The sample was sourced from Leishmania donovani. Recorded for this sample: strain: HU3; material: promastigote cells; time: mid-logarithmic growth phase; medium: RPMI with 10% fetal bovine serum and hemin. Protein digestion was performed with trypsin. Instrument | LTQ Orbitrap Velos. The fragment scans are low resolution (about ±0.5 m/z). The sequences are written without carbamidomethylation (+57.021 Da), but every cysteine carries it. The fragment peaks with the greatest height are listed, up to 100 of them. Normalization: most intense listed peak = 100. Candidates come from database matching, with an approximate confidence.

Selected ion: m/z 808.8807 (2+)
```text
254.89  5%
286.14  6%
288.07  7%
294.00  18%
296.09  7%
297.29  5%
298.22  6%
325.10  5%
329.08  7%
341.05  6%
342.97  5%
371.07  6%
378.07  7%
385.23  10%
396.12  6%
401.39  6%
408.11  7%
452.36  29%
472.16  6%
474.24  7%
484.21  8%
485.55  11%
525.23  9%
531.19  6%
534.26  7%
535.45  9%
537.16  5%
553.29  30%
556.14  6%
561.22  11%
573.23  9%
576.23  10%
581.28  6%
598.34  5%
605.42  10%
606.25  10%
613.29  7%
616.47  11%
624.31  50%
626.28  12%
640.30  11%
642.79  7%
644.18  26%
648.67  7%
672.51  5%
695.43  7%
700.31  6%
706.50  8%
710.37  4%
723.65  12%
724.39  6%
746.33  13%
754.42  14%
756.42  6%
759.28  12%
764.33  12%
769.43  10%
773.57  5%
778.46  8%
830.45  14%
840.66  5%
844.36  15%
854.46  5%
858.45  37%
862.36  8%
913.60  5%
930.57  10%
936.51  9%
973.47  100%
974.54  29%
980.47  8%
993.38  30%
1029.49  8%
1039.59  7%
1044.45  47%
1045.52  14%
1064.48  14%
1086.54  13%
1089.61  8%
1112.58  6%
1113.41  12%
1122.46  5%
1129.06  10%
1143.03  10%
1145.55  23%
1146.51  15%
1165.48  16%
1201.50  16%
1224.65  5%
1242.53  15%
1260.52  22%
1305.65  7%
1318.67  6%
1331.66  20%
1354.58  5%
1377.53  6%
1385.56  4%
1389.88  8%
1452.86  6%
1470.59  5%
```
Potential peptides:
* GDIADTADAYATSAFK: 99%
Backbone bonds with an ion: 11 of 15
Annotation: y9 at 973.47; y6 at 624.31; y10 at 1044.45; y8 at 858.45; y5 at 553.29; b10 at 993.38; y4 at 452.36; y9 isotope at 974.54; b7 at 644.18; y11 at 1145.55; y12 at 1260.52; y13 at 1331.66; b12 at 1165.48; y11 isotope at 1146.51; y12-H2O at 1242.53; b9 at 830.45; b11 at 1064.48; y10 isotope at 1045.52; b7-H2O at 626.28; b8 at 759.28; y6-H2O at 606.25; y7-H2O at 769.43; b6 at 573.23; a4 at 329.08; b14-H2O at 1305.65; b3 at 286.14; b5 at 472.16; b15 at 1470.59